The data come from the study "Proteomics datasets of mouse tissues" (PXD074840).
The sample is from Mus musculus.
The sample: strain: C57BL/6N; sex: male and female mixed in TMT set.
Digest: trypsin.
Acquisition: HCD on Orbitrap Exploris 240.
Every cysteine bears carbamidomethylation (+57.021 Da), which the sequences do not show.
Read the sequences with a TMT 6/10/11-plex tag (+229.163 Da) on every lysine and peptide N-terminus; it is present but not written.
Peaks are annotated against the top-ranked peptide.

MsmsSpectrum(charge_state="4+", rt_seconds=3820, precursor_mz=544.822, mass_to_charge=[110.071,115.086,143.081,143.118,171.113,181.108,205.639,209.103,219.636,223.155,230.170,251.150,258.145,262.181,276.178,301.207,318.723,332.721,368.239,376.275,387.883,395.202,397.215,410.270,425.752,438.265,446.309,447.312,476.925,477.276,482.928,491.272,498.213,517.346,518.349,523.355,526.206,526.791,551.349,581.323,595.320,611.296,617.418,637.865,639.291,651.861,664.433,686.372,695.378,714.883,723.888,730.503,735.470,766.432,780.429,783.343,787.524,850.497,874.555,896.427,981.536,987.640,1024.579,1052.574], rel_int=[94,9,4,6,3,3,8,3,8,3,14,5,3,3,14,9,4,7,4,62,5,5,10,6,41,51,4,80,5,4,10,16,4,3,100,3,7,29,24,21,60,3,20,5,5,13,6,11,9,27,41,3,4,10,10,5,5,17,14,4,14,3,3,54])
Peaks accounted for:
m/z 376.275: y1+
m/z 447.312: y2+
m/z 518.349: y3+
m/z 617.418: y4+
m/z 730.503: y5+
m/z 787.524: y6+
m/z 874.555: y7+
m/z 987.640: y8+
m/z 301.207: b1+
m/z 438.265: b2+
m/z 219.636: b2++
m/z 551.349: b3+
m/z 276.178: b3++
m/z 664.433: b4+
m/z 332.721: b4++
m/z 735.470: b5+
m/z 368.239: b5++
m/z 850.497: b6+
m/z 425.752: b6++
m/z 981.536: b7+
m/z 491.272: b7++
m/z 1052.574: b8+
m/z 526.791: b8++
m/z 595.320: b9++
m/z 397.215: b9+++
m/z 651.861: b10++
m/z 695.378: b11++
m/z 723.888: b12++
m/z 482.928: b12+++
m/z 780.429: b13++
m/z 686.372: b11-H2O++
m/z 714.883: b12-H2O++
m/z 410.270: a2+
m/z 523.355: a3+
m/z 1024.579: a8+
m/z 115.086: int(AA-CO)
m/z 143.081: int(AA)
m/z 143.118: int(GL-CO)
m/z 171.113: int(GL)
m/z 181.108: int(AH-CO)
m/z 209.103: int(AH)
m/z 223.155: int(HL-CO)
m/z 251.150: int(HL)
m/z 258.145: int(ISG)
m/z 395.202: int(HISG)
m/z 110.071: immonium H
m/z 230.170: tag ion
Sequence: AHLLADMAHISGLVAAK - secure
Formula: C92[13C]8H168N24[15N]2O25S | Monoisotopic mass: 2175.2604 Da | Intensity explained: 90% | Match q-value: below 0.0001 | Protein match: Serine hydroxymethyltransferase, mitochondrial (Shmt2, Q9CZN7) | Protein positions: 246-262 | Organism: Mus musculus | Residues the ladder does not order: none